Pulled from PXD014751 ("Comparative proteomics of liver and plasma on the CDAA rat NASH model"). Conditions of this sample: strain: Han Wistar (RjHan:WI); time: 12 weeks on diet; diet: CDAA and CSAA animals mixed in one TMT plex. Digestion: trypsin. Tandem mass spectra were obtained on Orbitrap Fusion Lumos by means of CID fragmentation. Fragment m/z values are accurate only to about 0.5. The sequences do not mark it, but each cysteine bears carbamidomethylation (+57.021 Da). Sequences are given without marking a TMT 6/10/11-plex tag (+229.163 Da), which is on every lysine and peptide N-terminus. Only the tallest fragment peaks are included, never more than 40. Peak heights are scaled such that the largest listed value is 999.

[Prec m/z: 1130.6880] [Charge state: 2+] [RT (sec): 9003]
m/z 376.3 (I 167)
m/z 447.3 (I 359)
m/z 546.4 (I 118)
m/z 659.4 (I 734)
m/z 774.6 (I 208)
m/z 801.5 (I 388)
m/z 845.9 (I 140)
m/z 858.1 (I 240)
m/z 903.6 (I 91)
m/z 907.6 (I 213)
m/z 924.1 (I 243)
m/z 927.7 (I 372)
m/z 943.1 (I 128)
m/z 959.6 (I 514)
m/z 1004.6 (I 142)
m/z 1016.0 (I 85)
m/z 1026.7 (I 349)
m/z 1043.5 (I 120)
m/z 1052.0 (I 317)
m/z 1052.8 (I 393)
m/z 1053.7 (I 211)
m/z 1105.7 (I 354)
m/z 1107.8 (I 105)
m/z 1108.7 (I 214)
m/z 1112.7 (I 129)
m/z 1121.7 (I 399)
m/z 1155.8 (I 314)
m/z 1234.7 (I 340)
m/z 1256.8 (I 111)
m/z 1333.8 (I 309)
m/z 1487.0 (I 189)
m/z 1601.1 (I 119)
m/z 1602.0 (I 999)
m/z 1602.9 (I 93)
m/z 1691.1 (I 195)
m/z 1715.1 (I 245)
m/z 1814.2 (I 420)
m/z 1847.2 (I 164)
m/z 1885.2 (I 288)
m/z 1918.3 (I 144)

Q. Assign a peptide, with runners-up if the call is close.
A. LAGVKVETTEDLVAK
Match probability: 99%
Other contenders: -

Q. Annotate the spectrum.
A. y1 at 376.3, y2 at 447.3, y3 at 546.4, y4 at 659.4, y5 at 774.6, y6 at 903.6, y7 at 1004.6, y8 at 1105.7, y9 at 1234.7, y10 at 1333.8, y11 at 1691.1, y11²⁺ at 845.9, y13 at 1847.2, y13²⁺ at 924.1, y14 at 1918.3, y14²⁺ at 959.6, b5 at 927.7, b6 at 1026.7, b7 at 1155.8, b8 at 1256.8, b10 at 1487.0, b11 at 1602.0, b11²⁺ at 801.5, b12 at 1715.1, b12²⁺ at 858.1, b13 at 1814.2, b13²⁺ at 907.6, b14 at 1885.2, b14²⁺ at 943.1, precursor-H2O²⁺ at 1121.7, b11 13C at 1602.9

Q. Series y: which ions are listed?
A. y1, y2, y3, y4, y5, y6, y7, y8, y9, y10, y11, y13 and y14.

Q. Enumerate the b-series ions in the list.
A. b5, b6, b7, b8, b10, b11, b12, b13 and b14.